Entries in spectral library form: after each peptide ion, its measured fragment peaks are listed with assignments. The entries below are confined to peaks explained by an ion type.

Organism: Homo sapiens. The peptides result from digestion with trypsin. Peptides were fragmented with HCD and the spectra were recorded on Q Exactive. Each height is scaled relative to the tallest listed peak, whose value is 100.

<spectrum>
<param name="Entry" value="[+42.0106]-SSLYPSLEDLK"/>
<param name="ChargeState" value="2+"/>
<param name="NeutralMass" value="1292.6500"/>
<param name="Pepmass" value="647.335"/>
<mz>102.055 129.102 130.086 136.076 147.113 173.129 199.072 201.124 217.082 260.197 302.172 312.156 330.166 375.224 427.221 542.246 704.381 801.437 964.501</mz>
<intensity>34 20 11 32 18 42 32 20 15 18 32 62 57 9 10 27 11 100 27</intensity>
<annotation>"a1+" "y1-H2O+" "y1-NH3+" "Imm-Y" "y1+" "SL-CO internal" "b2-H2O+" "SL internal" "b2+" "y2+" "a3+" "b3-H2O+" "b3+" "y3+" "PSLE internal" "PSLED internal" "y6+" "y7+" "y8+"</annotation>
</spectrum>
Chance of being right: 0.99

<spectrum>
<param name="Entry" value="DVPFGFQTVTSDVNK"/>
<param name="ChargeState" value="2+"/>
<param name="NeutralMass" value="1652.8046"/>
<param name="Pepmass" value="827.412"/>
<mz>120.081 129.102 130.087 147.113 187.108 215.103 217.134 244.130 245.129 261.156 302.150 312.157 360.224 449.219 475.251 562.285 577.277 663.332 720.363 762.402 863.447 974.483 1138.582 1195.596 1342.666 1439.719</mz>
<intensity>35 36 10 20 79 18 100 11 60 37 40 12 16 18 7 18 20 41 81 19 37 10 16 52 17 16</intensity>
<annotation>"Imm-F" "y1-H2O+" "y1-NH3+" "y1+" "a2+" "b2+" "PF-CO internal" "y2-NH3+" "PF internal" "y2+" "PFG internal" "b3+" "y3+" "PFGF internal" "y4+" "y5+" "PFGFQ internal" "y6+" "y13++" "y7+" "y8+" "y9-NH3+" "y10+" "y11+" "y12+" "y13+"</annotation>
</spectrum>
Chance of being right: 0.99

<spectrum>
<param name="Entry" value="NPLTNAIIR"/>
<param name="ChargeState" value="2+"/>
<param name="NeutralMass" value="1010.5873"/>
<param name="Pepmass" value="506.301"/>
<mz>158.092 175.119 183.149 184.108 195.077 211.144 212.103 287.136 288.203 307.176 308.160 325.187 401.288 440.274 449.280 472.324 586.368 687.415 800.499</mz>
<intensity>8 41 29 16 18 16 19 7 22 10 30 16 16 7 15 24 39 100 31</intensity>
<annotation>"y1-NH3+" "y1+" "PL-CO internal" "a2+" "b2-NH3+" "PL internal" "b2+" "TNA internal" "y2+" "b3-H2O+" "b3-NH3+" "b3+" "y3+" "y8-H2O++" "y8++" "y4+" "y5+" "y6+" "y7+"</annotation>
</spectrum>
Chance of being right: 0.99

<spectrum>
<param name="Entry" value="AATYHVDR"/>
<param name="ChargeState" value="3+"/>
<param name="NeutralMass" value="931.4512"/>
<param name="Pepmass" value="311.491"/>
<mz>110.071 112.087 115.087 136.076 143.082 145.097 158.092 173.092 175.119 263.640 290.146 301.129 345.172 389.214 395.695 402.176 422.207 431.213 509.250 526.273 689.337</mz>
<intensity>100 7 82 80 23 15 8 12 91 100 30 20 24 90 9 9 7 6 7 93 28</intensity>
<annotation>"Imm-H" "Imm-R-NH3" "a2+" "Imm-Y" "b2+" "AT-CO internal" "y1-NH3+" "AT internal" "y1+" "y4++" "y2+" "YH internal" "y5++" "y3+" "y6++" "TYH internal" "y7-H2O++" "y7++" "y4-NH3+" "y4+" "y5+"</annotation>
</spectrum>
Chance of being right: 0.99